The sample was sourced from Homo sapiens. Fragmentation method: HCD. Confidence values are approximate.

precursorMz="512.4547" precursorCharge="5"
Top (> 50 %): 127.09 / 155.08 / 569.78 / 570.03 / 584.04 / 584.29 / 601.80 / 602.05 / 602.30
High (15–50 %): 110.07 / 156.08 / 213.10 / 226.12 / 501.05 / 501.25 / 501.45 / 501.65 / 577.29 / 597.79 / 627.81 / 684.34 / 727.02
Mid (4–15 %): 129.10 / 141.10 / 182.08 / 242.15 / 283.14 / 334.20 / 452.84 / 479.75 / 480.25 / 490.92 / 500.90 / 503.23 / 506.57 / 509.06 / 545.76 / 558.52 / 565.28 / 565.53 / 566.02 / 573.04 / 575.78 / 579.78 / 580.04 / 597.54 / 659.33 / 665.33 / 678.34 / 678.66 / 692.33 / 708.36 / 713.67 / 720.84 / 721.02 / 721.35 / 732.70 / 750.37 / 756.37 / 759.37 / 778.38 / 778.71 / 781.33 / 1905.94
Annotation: 110.07 is H immonium, 127.09 is a(2), 155.08 is b(2), 156.08 is y(1), 213.10 is y(2), 226.12 is b(3), 283.14 is b(4), 334.20 is y(6) 2+, 501.05 is y(25) 5+, 501.25 is y(25) 5+ 13C, 501.45 is y(25) 5+ 13C2, 501.65 is y(25) 5+ 13C3, 509.06 is parent-NH3 5+, 565.28 is b(7), 577.29 is y(11) 2+, 579.78 is b(13)-NH3 2+, 627.81 is y(12) 2+, 665.33 is y(19) 3+, 684.34 is y(20) 3+, 692.33 is y(13) 2+, 720.84 is y(14) 2+, 721.35 is y(14) 2+ 13C, 727.02 is y(21) 3+, 759.37 is y(22) 3+, 778.38 is y(23) 3+, 778.71 is y(23) 3+ 13C
Top candidate: GPAGPQGPRGDKGETGEQGDRGIKGH (prob. 99%)
Modified residues: none; Chemical formula: C104H168N38O38; Explained intensity: 41%; Backbone bonds with an ion: 14 of 25